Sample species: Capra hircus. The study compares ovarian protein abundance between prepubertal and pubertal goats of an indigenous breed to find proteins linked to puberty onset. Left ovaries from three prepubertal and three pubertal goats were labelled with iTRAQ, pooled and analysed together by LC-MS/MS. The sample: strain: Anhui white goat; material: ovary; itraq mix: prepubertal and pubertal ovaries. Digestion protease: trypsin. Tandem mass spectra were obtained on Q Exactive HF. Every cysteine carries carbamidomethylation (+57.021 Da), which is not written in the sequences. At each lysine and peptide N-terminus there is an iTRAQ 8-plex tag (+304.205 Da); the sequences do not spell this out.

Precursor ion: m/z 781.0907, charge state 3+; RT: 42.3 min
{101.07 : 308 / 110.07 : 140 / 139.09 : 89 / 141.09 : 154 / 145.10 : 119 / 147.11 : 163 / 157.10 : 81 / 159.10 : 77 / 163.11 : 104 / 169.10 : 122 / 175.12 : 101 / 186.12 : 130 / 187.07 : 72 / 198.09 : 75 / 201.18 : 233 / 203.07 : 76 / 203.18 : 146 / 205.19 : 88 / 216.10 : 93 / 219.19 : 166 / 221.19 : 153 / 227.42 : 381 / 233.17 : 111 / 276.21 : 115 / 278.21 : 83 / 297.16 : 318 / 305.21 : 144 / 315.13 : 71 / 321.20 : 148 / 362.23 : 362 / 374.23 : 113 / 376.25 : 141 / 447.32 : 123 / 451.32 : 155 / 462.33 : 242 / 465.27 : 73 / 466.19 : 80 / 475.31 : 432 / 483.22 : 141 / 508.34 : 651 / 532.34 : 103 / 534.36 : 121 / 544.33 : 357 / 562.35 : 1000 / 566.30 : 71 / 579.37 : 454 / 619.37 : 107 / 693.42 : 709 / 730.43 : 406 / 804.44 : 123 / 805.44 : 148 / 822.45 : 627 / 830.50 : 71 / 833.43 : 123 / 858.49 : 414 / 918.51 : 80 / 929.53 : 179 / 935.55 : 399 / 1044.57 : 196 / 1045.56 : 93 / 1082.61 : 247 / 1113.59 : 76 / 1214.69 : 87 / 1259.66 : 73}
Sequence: no peptide assigned